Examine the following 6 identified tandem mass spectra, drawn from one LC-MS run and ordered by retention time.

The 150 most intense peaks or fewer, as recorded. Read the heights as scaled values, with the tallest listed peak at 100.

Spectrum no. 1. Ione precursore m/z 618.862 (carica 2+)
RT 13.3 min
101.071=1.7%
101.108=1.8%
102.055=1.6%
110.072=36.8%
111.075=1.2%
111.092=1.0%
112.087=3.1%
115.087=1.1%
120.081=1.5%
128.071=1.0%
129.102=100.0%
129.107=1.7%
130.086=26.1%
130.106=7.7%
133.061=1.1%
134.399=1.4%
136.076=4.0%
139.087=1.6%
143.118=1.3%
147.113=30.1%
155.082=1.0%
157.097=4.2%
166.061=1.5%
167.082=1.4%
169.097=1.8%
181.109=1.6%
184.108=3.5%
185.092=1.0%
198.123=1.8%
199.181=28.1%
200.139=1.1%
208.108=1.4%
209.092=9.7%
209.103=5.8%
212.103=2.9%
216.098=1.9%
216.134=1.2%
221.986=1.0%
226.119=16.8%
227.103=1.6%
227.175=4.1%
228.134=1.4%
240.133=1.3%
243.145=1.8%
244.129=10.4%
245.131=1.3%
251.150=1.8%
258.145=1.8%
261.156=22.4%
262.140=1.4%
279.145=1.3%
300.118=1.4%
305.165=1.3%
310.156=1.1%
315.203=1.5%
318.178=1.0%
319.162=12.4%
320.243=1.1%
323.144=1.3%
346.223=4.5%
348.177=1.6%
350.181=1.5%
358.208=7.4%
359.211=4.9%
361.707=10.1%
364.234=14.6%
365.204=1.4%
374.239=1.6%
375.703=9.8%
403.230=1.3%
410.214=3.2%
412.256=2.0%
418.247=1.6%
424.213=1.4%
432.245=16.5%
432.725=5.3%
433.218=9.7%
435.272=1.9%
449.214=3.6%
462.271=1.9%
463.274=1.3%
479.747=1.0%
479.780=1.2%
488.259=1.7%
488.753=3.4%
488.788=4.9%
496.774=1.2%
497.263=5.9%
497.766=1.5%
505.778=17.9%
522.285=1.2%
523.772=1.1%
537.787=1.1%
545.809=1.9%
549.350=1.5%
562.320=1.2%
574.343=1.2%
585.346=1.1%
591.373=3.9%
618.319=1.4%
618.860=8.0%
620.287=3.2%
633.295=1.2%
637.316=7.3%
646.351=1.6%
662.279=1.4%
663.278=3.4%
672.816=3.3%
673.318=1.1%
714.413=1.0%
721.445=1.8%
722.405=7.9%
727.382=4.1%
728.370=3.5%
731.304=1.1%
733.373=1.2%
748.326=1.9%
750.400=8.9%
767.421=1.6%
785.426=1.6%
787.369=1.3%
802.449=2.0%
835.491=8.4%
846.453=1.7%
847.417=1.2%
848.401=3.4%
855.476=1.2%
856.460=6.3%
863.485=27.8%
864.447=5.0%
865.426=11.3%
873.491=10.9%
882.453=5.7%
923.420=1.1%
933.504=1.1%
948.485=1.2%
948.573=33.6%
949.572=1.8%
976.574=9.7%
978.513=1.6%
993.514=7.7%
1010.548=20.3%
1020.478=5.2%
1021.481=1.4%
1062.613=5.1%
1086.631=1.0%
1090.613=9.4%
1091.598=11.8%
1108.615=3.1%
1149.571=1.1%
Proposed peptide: LIHARGTNLNK
ID confidence: secure
PTMs: none
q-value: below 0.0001
Neutral mass: 1235.709 Da
Annotation:
101.108  K immonium
110.072  H immonium
111.075  H immonium isotope
112.087  R-NH3 immonium
129.102  y1-H2O
130.086  y1-NH3
130.106  y1-H2O isotope
147.113  y1
181.109  int. HA-CO
199.181  a2
200.139  int. NL-CO
209.103  int. HA
216.098  int. TN
227.175  b2
228.134  int. NL
243.145  y2-H2O
244.129  y2-NH3
245.131  y2-NH3 isotope
251.150  int. IH
261.156  y2
346.223  b3-H2O
364.234  b3
365.204  int. HAR
374.239  y3
432.245  b8++
435.272  b4
479.780  b9-H2O++
488.788  b9++
496.774  y9-H2O++
497.263  y9-NH3++
497.766  y9-NH3++ isotope
505.778  y9++
545.809  b10++
562.320  y10++
574.343  b5-NH3
591.373  b5
618.860  precursor++
646.351  y6
785.426  y7-NH3
802.449  y7
835.491  a8
846.453  b8-NH3
855.476  y8-H2O
856.460  y8-NH3
863.485  b8
873.491  y8
948.573  a9
949.572  a9 isotope
976.574  b9
993.514  y9-NH3
1010.548  y9
1062.613  a10
1090.613  b10

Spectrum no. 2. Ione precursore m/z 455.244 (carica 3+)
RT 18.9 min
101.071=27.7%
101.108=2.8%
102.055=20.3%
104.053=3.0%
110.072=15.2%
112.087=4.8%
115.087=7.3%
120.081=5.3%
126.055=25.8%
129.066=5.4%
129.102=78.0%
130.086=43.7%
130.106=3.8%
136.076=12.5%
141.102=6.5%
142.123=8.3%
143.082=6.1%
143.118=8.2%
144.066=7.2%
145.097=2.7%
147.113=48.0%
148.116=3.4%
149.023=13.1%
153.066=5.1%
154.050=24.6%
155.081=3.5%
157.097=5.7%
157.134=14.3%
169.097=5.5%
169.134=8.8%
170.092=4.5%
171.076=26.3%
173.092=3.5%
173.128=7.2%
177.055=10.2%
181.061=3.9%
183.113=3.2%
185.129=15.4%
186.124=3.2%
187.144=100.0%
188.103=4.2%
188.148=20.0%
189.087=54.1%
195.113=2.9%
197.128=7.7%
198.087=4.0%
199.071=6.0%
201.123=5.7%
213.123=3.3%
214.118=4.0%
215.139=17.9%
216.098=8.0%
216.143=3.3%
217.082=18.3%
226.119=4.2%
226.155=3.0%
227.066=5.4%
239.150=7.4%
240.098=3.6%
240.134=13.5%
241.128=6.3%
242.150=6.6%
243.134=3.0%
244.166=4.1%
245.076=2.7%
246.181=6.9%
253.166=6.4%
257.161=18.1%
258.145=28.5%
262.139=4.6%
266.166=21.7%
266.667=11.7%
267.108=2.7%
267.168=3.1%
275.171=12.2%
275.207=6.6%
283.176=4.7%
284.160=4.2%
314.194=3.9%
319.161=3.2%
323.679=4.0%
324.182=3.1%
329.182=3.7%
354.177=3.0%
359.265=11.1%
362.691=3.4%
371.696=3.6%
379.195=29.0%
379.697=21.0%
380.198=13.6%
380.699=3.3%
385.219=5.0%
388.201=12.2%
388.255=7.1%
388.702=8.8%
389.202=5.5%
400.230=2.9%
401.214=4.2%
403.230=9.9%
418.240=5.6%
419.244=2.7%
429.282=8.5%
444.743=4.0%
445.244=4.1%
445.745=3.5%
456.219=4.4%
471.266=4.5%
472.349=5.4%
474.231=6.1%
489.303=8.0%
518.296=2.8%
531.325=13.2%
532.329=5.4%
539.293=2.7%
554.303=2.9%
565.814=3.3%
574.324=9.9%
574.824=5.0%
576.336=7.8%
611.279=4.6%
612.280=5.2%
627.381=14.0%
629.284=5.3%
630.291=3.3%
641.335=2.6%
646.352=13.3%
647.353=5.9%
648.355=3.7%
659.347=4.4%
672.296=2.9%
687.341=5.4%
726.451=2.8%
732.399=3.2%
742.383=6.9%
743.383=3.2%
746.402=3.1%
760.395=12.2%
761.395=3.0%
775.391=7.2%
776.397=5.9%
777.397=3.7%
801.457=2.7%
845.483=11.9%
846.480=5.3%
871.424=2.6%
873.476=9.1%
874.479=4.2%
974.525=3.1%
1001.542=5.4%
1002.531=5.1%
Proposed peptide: SETRVNTSTLQK
ID confidence: secure
PTMs: none
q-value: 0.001
Neutral mass: 1362.710 Da
Annotation:
101.071  Q immonium
101.108  K immonium
102.055  E immonium
112.087  R-NH3 immonium
129.102  y1-H2O
130.086  y1-NH3
130.106  y1-H2O isotope
147.113  y1
148.116  y1 isotope
189.087  a2
199.071  b2-H2O
217.082  b2
257.161  y2-H2O
258.145  y2-NH3
275.171  y2
388.255  y3
471.266  int. TRVN
474.231  b4
489.303  y4
565.814  y10-NH3++
574.324  y10++
574.824  y10++ isotope
576.336  y5
659.347  a6
687.341  b6

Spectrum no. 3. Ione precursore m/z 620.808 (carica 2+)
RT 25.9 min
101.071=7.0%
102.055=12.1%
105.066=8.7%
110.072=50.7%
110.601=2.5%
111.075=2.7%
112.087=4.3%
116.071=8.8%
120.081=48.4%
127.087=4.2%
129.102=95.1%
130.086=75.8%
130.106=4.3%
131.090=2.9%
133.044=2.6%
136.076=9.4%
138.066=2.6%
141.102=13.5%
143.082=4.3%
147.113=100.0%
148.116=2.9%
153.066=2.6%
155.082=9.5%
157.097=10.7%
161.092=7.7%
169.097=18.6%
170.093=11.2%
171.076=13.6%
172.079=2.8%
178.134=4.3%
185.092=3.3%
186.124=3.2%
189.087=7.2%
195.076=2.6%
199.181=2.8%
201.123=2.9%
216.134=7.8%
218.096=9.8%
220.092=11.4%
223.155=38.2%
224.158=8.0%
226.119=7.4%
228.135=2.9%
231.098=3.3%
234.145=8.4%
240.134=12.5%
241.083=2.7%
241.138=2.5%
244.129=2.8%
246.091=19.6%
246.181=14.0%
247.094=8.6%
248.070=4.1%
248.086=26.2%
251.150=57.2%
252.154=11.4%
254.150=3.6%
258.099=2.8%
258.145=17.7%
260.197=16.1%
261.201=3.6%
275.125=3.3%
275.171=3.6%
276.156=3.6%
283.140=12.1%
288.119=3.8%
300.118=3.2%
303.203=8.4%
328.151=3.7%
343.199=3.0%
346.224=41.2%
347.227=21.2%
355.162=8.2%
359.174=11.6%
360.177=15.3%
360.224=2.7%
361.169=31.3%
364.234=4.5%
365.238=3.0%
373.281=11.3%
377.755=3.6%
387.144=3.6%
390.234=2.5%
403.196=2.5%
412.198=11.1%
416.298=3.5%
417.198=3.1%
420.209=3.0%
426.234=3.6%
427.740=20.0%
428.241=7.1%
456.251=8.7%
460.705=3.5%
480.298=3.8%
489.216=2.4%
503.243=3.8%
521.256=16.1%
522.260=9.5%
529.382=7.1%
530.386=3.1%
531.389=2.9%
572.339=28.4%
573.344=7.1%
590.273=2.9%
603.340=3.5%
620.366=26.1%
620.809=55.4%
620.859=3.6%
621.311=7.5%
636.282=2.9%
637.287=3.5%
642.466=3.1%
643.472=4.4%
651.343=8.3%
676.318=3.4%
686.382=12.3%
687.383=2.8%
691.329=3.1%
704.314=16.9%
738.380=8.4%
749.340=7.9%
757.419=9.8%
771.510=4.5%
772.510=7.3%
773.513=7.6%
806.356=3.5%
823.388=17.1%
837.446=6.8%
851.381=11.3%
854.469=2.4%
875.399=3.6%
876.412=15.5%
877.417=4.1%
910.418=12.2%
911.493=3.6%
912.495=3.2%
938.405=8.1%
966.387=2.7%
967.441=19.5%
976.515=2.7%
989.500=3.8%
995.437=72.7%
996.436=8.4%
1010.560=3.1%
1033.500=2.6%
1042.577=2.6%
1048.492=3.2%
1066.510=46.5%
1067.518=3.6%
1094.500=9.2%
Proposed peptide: SC[Carbamidomethyl]RVSGGFSGVK
ID confidence: secure
PTMs: carbamidomethylation on C2
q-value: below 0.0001
Neutral mass: 1239.601 Da
Annotation:
112.087  R-NH3 immonium
120.081  F immonium
129.102  y1-H2O
130.086  y1-NH3
130.106  y1-H2O isotope
131.090  y1-NH3 isotope
133.044  C(cam) immonium
147.113  y1
148.116  y1 isotope
226.119  int. VSG-H2O
244.129  int. VSG
246.181  y2
248.070  b2
303.203  y3
387.144  b3-NH3
390.234  y4
460.705  b9-H2O++
489.216  b10-H2O++
503.243  b4
590.273  b5
620.809  precursor++
621.311  precursor++ isotope
651.343  y7
676.318  a7
704.314  b7
738.380  y8
823.388  a8
837.446  y9
851.381  b8
910.418  a9
938.405  b9
967.441  a10
976.515  y10-NH3
995.437  b10
996.436  b10 isotope
1066.510  a11
1067.518  a11 isotope
1094.500  b11

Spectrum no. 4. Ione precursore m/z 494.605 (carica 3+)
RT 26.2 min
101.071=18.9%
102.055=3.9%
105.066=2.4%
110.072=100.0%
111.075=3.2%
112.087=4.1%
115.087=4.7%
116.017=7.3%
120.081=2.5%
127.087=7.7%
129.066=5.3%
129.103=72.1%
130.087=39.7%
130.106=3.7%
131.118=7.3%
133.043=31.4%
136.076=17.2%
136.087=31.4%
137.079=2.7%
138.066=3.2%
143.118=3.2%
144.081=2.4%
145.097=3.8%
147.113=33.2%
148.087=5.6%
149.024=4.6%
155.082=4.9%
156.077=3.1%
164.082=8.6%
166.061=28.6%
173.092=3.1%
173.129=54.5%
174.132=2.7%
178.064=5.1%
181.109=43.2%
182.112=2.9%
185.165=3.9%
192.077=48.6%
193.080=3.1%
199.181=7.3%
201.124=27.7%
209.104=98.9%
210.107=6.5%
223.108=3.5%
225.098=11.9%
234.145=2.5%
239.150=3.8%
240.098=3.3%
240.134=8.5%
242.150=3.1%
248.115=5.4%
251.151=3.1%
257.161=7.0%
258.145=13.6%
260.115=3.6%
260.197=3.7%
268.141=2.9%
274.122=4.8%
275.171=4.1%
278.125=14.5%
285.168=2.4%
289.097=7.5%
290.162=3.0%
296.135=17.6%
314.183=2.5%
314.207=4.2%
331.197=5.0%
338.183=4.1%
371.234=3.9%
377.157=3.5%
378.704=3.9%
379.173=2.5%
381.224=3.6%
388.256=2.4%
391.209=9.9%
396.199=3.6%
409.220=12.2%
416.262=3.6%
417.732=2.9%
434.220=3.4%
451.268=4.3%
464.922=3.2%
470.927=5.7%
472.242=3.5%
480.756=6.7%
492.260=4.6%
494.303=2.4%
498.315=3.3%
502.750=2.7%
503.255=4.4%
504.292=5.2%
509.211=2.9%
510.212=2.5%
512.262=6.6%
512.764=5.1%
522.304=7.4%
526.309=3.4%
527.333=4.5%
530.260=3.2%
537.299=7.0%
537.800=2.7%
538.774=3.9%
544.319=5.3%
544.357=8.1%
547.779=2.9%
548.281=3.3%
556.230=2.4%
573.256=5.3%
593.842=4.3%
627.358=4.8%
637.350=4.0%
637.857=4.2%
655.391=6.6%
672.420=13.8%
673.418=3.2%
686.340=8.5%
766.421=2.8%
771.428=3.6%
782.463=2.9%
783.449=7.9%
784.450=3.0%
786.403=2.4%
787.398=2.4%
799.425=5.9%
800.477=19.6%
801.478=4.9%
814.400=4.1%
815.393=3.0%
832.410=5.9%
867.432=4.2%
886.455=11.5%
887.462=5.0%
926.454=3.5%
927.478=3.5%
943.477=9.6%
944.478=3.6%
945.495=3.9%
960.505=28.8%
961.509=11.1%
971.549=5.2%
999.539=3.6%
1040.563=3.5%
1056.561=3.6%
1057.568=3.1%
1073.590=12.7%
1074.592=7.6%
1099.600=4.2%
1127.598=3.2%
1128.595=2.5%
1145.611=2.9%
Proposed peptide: AHSLLC[Carbamidomethyl]QQRIQK
ID confidence: secure
PTMs: carbamidomethylation on C6
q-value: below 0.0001
Neutral mass: 1480.793 Da
Annotation:
101.071  Q immonium
110.072  H immonium
111.075  H immonium isotope
112.087  R-NH3 immonium
129.103  y1-H2O
130.087  y1-NH3
130.106  y1-H2O isotope
133.043  C(cam) immonium
147.113  y1
173.129  int. SL-CO
174.132  int. SL-CO isotope
181.109  a2
182.112  a2 isotope
201.124  int. SL
209.104  b2
210.107  b2 isotope
225.098  int. HS
242.150  int. IQ
257.161  y2-H2O
258.145  y2-NH3
268.141  a3
274.122  int. LC[Carbamidomethyl]
275.171  y2
278.125  b3-H2O
285.168  int. QR
289.097  int. C[Carbamidomethyl]Q
296.135  b3
314.207  int. SLL
338.183  int. HSL
381.224  a4
388.256  y3
391.209  b4-H2O
409.220  b4
451.268  int. HSLL
470.927  y11+++
472.242  y7-NH3++
480.756  y7++
504.292  b5-H2O
522.304  b5
526.309  int. QQRI
527.333  y4-NH3
537.299  y8++
537.800  y8++ isotope
538.774  b9-H2O++
544.357  y4
547.779  b9++
548.281  b9++ isotope
573.256  int. C[Carbamidomethyl]QQR
593.842  y9++
655.391  y5-NH3
672.420  y5
673.418  y5 isotope
783.449  y6-NH3
784.450  y6-NH3 isotope
800.477  y6
801.478  y6 isotope
943.477  y7-NH3
944.478  y7-NH3 isotope
960.505  y7
961.509  y7 isotope
1056.561  y8-NH3
1057.568  y8-NH3 isotope
1073.590  y8
1074.592  y8 isotope

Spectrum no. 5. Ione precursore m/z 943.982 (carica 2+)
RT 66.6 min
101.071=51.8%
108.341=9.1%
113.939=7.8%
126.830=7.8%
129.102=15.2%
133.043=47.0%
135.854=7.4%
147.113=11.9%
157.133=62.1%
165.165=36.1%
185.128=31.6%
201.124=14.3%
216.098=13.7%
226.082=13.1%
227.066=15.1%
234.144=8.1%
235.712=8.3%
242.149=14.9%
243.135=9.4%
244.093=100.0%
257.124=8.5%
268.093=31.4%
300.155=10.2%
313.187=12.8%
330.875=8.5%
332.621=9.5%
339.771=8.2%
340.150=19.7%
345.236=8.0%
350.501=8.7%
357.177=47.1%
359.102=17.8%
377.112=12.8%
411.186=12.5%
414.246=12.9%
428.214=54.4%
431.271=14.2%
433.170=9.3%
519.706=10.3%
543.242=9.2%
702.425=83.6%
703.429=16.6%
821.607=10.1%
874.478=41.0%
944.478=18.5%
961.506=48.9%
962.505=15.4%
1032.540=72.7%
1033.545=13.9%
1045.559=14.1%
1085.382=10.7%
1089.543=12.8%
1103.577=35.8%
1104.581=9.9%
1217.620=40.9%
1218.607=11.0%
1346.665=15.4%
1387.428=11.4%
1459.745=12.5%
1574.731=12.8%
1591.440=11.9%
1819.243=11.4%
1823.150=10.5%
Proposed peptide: ALQDLENAASGDATVRQK
ID confidence: secure
PTMs: none
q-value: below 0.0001
Neutral mass: 1885.949 Da
Annotation:
101.071  Q immonium
129.102  y1-H2O
147.113  y1
157.133  a2
185.128  b2
201.124  int. TV
216.098  int. ASG
242.149  int. LQ
243.135  int. LE
244.093  int. QD
257.124  int. NAA
313.187  b3
357.177  int. LQD
411.186  b4-NH3
414.246  y3-NH3
428.214  b4
431.271  y3
702.425  y6
703.429  y6 isotope
874.478  y8
961.506  y9
962.505  y9 isotope
1032.540  y10
1033.545  y10 isotope
1103.577  y11
1104.581  y11 isotope
1217.620  y12
1346.665  y13
1459.745  y14

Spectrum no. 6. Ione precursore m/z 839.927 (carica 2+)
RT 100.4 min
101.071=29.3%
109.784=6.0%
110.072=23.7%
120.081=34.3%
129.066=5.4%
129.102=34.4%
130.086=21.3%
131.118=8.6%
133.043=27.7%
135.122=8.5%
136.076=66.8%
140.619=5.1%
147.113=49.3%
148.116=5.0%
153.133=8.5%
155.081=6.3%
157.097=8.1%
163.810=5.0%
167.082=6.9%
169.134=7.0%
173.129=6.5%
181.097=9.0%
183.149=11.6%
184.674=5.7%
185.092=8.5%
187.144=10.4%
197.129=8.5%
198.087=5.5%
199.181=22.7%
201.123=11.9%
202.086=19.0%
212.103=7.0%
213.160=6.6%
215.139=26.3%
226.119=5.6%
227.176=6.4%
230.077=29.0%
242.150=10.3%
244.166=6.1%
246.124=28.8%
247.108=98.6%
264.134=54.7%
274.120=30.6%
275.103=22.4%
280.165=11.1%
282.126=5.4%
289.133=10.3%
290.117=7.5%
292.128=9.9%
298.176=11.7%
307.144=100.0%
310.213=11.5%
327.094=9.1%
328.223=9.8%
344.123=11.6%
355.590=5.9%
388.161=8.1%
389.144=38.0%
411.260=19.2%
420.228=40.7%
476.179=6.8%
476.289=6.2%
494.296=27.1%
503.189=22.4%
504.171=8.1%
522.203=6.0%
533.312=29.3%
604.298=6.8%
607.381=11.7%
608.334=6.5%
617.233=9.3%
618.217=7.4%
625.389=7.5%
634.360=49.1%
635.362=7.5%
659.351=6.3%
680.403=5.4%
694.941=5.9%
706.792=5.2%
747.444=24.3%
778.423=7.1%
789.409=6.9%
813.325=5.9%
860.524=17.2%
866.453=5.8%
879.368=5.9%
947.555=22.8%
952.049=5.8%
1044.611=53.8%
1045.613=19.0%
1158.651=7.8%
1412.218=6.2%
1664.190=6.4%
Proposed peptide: QYNDNPSLITLLC[Carbamidomethyl]K
ID confidence: secure
PTMs: carbamidomethylation on C13
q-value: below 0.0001
Neutral mass: 1677.839 Da
Annotation:
101.071  a1
129.102  y1-H2O
130.086  y1-NH3
133.043  C(cam) immonium
136.076  Y immonium
147.113  y1
148.116  y1 isotope
157.097  int. PS-CO
167.082  int. PS-H2O
173.129  int. SL-CO
185.092  int. PS
187.144  int. IT-CO
197.129  int. IT-H2O
199.181  int. LI-CO
201.123  int. SL
212.103  int. NP
215.139  int. IT
227.176  int. LI
230.077  int. ND
264.134  a2
274.120  b2-H2O
275.103  b2-NH3
280.165  int. PSL-H2O
289.133  y2-H2O
290.117  y2-NH3
292.128  b2
298.176  int. PSL
307.144  y2
310.213  int. LIT-H2O
328.223  int. LIT
344.123  int. NDN
388.161  b3-H2O
389.144  b3-NH3
411.260  int. PSLI
420.228  y3
503.189  b4-H2O
504.171  b4-NH3
533.312  y4
617.233  b5-H2O
618.217  b5-NH3
625.389  int. PSLITL
634.360  y5
635.362  y5 isotope
747.444  y6
860.524  y7
947.555  y8
1044.611  y9
1045.613  y9 isotope
1158.651  y10

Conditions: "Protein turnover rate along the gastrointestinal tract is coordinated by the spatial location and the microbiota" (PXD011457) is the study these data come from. The biological material was derived from Mus musculus. The study measures protein turnover and expression of intestinal epithelial cell proteins in mice by in vivo stable isotope labelling over time. Five intestinal segments are compared, and germ-free mice are compared with conventionally raised mice. The sample: fraction: SAX fraction pH 11. Peptides were produced with trypsin as the protease. Fragmentation: HCD.